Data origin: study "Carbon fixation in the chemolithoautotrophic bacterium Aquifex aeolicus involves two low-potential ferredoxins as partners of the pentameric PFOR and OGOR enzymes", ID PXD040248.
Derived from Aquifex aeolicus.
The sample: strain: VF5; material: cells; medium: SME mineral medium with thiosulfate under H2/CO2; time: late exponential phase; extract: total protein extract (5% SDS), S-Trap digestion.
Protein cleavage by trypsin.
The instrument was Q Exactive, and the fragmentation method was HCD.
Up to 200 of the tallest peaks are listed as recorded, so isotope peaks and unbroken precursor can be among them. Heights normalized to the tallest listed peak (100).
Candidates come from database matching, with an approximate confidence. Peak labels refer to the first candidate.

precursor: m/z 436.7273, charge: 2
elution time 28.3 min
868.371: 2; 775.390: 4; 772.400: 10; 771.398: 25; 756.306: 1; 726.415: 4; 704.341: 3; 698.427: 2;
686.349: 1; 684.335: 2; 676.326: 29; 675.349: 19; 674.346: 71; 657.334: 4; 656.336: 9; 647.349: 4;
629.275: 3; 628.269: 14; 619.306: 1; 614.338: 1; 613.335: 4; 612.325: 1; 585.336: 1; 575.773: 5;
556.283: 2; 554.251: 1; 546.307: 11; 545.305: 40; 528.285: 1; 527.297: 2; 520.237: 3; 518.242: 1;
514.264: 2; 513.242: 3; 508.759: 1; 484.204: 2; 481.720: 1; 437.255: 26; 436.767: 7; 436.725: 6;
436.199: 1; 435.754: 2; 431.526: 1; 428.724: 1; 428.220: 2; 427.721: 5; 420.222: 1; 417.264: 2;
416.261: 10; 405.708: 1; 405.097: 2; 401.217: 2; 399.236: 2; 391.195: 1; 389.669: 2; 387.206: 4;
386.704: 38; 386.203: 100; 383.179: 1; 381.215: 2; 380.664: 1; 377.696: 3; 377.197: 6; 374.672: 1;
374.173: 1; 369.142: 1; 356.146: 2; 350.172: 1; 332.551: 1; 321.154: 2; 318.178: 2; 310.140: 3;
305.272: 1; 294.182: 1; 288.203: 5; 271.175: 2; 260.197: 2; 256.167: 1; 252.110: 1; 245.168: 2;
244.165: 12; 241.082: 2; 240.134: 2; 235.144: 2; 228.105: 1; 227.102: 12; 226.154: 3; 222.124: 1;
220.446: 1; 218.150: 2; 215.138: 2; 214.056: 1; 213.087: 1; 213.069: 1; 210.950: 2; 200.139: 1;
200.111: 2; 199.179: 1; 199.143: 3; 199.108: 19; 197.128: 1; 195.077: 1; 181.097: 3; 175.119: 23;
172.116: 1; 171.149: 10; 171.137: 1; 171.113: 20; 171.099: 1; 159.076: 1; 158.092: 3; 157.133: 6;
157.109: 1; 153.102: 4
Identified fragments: y(1) (175.12) | y(2) (288.20) | y(3) (416.26) | y(4) (545.31) | y(5) (674.35) | y(6) (771.40) | y(6)^2+ (386.20) | b(2) (199.11) | y(1)-H2O (157.11) | y(1)-NH3 (158.09) | y(2)-NH3 (271.18) | y(3)-NH3 (399.24) | y(4)-H2O (527.30) | y(5)-H2O (656.34) | y(6)-H2O^2+ (377.20) | b(2)-H2O (181.10) | b(3)-H2O (310.14) | a(2) (171.11) | parent-H2O^2+ (427.72) | parent^2+ (436.73) | int(PE) (227.10) | int(PEE) (356.15) | int(PEEQ) (484.20) | a(2) iso1 (172.12) | b(2) iso1 (200.11) | int(PE) iso1 (228.11) | y(6)-H2O^2+ iso1 (377.70) | y(6)^2+ iso1 (386.70) | y(6)^2+ iso2 (387.21) | y(3) iso1 (417.26) | parent-H2O^2+ iso1 (428.22) | parent-H2O^2+ iso2 (428.72) | y(4) iso1 (546.31) | y(5)-H2O iso1 (657.33) | y(5) iso1 (675.35) | y(6) iso1 (772.40)
First choice: TPEEQLR
Posterior probability: 99%
Molecular formula: C36H61N11O14
Monoisotopic mass: 871.4399 Da
Mass error: +0.1 ppm
Protein's organism: Aquifex aeolicus
Observed mass: 871.440 Da
Stretches of unproven order: none